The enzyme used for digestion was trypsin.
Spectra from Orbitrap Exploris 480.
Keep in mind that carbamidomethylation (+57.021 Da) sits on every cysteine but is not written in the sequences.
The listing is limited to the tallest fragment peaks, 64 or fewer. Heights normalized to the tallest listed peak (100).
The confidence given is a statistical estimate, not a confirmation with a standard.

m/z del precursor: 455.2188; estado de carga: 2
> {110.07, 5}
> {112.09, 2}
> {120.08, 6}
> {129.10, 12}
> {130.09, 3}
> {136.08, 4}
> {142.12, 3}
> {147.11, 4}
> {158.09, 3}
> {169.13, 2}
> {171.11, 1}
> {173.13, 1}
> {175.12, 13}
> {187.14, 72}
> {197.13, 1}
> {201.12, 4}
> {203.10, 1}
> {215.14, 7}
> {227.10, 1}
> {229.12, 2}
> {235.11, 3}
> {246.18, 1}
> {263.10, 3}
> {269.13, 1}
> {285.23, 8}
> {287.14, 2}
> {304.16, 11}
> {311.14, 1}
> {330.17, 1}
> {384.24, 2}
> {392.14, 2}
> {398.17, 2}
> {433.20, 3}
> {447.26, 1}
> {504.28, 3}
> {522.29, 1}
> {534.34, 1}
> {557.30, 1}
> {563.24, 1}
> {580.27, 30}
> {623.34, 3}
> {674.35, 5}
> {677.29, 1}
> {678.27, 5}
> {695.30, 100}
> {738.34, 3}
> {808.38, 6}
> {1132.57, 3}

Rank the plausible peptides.
  TIDFEER | very strong, 99%

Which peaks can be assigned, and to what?
ion	m/z
y1 +R	175.12
y2 +E	304.16
y3 +E	433.20
y4 +F	580.27
y5 +D	695.30
y6 +I	808.38
b2 +TI	215.14
b3 +D	330.17
y1-NH3	158.09
y2-NH3	287.14
y4-NH3	563.24
y5-H2O	677.29
y5-NH3	678.27
b2-H2O	197.13
a2	187.14
int(ID-CO)	201.12
int(ID)	229.12
int(DF-CO)	235.11
int(DF)	263.10
int(DFE)	392.14
Imm-R-NH3	112.09
Imm-F	120.08